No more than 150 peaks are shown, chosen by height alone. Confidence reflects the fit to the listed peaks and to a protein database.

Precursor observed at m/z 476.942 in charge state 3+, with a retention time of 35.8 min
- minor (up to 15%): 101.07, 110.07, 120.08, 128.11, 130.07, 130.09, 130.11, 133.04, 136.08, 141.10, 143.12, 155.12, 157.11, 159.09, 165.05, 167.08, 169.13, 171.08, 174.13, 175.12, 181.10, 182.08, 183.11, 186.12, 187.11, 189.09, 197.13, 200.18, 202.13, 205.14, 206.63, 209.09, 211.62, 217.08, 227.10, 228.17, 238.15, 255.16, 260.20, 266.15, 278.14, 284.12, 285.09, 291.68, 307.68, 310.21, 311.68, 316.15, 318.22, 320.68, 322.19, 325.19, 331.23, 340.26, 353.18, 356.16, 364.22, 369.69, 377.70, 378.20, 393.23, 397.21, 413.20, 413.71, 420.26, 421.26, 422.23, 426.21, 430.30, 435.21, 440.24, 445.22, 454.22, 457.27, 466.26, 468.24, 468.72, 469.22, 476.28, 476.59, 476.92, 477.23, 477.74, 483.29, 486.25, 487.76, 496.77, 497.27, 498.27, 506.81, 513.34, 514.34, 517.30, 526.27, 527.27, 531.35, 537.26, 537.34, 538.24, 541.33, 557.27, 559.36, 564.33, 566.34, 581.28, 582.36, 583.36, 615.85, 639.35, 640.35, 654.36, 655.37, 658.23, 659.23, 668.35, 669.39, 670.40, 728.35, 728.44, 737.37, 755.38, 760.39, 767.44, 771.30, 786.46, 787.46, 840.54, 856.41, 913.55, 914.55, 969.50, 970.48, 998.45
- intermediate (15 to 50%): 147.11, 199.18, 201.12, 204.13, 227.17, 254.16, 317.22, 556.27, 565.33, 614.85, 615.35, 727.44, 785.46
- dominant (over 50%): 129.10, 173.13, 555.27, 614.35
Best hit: TVTDVKPEWLLK (prob. 0.99)
Modifications: none | Theoretical neutral mass: 1427.8024 Da | Backbone bonds with an ion: 8 of 11 | Source protein: RNA helicase (NEZAVI_LOCUS83, A0A9P0DYJ0) | Neutral mass: 1427.804 Da
Annotated peaks: 147.11 y1 +K; 260.20 y2 +L; 559.36 y4 +WL; 785.46 y6 +PE; 393.23 y6++; 913.55 y7 +K; 457.27 y7++; 506.81 y8++ +V; 564.33 y9++ +D; 201.12 b2 +TV; 129.10 y1-H2O; 130.09 y1-NH3; 767.44 y6-H2O; 183.11 b2-H2O; 173.13 a2; 159.09 W immonium; 130.11 y1-H2O isotope; 174.13 a2 isotope; 202.13 b2 isotope; 786.46 y6 isotope; 787.46 y6 2nd isotope; 914.55 y7 isotope

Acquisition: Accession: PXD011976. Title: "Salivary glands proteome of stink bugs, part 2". Sample source (organism): Nezara viridula. Conditions of this sample: material: salivary glands; sex and stage: mature female; extract: soluble protein extract, trypsin digest. Protease used: trypsin. Acquisition was done on Q Exactive Plus.